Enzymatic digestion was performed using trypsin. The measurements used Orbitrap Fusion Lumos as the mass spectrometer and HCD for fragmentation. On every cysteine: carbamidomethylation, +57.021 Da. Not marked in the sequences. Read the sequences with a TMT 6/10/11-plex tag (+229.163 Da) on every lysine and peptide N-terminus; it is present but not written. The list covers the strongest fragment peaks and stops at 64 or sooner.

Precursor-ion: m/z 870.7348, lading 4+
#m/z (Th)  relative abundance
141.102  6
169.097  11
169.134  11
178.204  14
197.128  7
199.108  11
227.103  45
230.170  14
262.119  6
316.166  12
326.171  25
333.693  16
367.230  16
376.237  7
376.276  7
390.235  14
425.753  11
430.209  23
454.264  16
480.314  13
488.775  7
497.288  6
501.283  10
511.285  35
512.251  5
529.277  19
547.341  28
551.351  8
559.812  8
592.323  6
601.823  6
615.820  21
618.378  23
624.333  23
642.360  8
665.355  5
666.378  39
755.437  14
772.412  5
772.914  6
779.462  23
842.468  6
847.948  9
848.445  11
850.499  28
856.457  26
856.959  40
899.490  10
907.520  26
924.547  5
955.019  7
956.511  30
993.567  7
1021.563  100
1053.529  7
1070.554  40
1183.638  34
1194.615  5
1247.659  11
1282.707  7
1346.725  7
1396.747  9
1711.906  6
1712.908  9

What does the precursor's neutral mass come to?
3478.910 Da, from (m/z − 1.00728) × 4.

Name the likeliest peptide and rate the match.
HIADLAGNPEVILPVPAFNVINGGSHAGNK (near certain)

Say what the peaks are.
141.102 → PA-CO internal
169.097 → PA internal
169.134 → PV-CO internal
197.128 → PV internal
199.108 → PE-CO internal
227.103 → PE internal
230.170 → intact tag
262.119 → FN internal
316.166 → PAF internal
326.171 → PEV internal
333.693 → b4²⁺
367.230 → b1
376.276 → y1
390.235 → b5²⁺
425.753 → b6²⁺
430.209 → PAFN internal
454.264 → b7²⁺
480.314 → b2
511.285 → b8²⁺
529.277 → PAFNV internal
547.341 → y3
551.351 → b3
559.812 → b9²⁺
592.323 → y10²⁺
615.820 → b10-NH3²⁺
618.378 → y4
624.333 → b10²⁺
642.360 → PAFNVI internal
665.355 → b11-NH3²⁺
666.378 → b4
755.437 → y5
772.412 → y13²⁺
772.914 → y13²⁺ M+1
779.462 → b5
842.468 → y6
847.948 → y15-NH3²⁺
848.445 → y15-NH3²⁺ M+1
850.499 → b6
856.457 → y15²⁺
856.959 → y15²⁺ M+1
899.490 → y7
907.520 → b7
956.511 → y8
993.567 → a8
1021.563 → b8
1053.529 → y9-NH3
1070.554 → y9
1183.638 → y10
1247.659 → b10
1282.707 → y11
1346.725 → b11
1396.747 → y12
1711.906 → y15
1712.908 → y15 M+1

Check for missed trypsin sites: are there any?
Zero.

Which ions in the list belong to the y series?
y1, y3, y4, y5, y6, y7, y8, y9, y10, y11, y12, y13 and y15.

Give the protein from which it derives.
Alpha-enolase (Eno1, P17182), residues 133 to 162 (other genes whose proteins hold it: 1).

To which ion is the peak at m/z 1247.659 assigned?
mz=1247.659; ion=b10; description=the first 10 residues (HIADLAGNPE), charge 1+